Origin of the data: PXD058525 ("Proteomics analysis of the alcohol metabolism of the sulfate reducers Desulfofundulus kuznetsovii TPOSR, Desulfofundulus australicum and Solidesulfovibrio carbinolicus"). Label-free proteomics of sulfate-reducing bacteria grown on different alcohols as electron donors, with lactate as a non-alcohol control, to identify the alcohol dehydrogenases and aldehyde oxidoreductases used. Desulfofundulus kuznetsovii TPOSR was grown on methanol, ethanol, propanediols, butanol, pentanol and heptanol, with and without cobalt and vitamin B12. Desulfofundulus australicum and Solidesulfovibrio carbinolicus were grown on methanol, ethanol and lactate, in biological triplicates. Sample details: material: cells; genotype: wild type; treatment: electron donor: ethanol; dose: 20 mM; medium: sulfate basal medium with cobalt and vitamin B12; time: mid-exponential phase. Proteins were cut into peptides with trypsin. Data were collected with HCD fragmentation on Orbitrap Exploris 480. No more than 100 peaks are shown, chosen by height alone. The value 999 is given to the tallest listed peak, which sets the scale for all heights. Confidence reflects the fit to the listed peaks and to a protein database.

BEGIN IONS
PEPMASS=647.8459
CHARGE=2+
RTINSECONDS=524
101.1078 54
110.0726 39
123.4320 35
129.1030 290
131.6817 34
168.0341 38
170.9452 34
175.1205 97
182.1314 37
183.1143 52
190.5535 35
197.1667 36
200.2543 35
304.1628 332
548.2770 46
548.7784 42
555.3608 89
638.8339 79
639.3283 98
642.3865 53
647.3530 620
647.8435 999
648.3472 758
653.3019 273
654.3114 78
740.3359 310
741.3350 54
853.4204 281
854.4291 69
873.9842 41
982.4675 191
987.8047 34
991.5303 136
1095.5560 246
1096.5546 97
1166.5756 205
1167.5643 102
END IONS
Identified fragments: 175.1205 = y1 +R; 304.1628 = y2 +E; 653.3019 = y5 +PHD; 740.3359 = y6 +S; 853.4204 = y7 +L; 982.4675 = y8 +E; 1095.5560 = y9 +L; 548.2770 = y9++; 1166.5756 = y10 +A; 555.3608 = b5; 642.3865 = b6 +S; 991.5303 = b9 +PHD; 182.1314 = b2-H2O; 183.1143 = b2-NH3; 101.1078 = a1; 638.8339 = precursor-H2O++; 639.3283 = precursor-NH3++; 647.8435 = precursor++; 110.0726 = immonium H; 548.7784 = y9++ iso1; 648.3472 = precursor++ iso1; 654.3114 = y5 iso1; 741.3350 = y6 iso1; 854.4291 = y7 iso1; 1096.5546 = y9 iso1
Peptide: KALELSPHDER, firm, 99%
Modifications: none | Matched intensity: 78% | Residues whose order the peaks leave open: P7-D9